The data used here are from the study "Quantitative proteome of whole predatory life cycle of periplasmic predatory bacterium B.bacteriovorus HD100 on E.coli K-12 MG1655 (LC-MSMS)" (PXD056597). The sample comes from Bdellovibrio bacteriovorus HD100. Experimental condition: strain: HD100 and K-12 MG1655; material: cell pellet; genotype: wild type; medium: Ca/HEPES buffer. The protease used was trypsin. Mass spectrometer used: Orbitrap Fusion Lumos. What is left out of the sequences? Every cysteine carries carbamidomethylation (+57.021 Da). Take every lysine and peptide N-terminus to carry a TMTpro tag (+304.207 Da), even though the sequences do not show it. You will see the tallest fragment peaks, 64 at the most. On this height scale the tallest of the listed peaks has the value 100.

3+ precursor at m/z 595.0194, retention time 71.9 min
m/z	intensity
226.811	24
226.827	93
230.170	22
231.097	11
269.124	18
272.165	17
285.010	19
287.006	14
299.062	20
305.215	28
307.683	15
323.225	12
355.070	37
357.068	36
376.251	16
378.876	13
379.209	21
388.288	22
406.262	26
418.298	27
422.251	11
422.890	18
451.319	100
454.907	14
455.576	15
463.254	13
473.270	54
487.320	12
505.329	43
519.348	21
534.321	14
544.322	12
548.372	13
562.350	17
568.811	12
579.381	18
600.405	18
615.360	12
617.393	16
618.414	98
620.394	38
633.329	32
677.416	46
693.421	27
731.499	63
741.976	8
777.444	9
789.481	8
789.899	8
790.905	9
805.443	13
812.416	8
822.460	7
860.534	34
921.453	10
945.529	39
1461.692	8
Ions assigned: 451.319 -> y1 +K; 579.381 -> y2 +Q; 693.421 -> y3 +N; 822.460 -> y4 +E; 418.298 -> b1 +L; 505.329 -> b2 +S; 618.414 -> b3 +L; 731.499 -> b4 +L; 860.534 -> b5 +E; 562.350 -> y2-NH3; 805.443 -> y4-NH3; 487.320 -> b2-H2O; 600.405 -> b3-H2O; 305.215 -> intact tag
Putative peptide: LSLLETENQK
Confidence: confident
Formula: C66[13C]14H137N15[15N]4O25
Calculated monoisotopic mass: 1782.0384 Da
Cleavages seen: 9 of 9
Taxon: Bdellovibrio bacteriovorus
Neutral mass: 1782.036 Da
Residues whose order the peaks leave open: none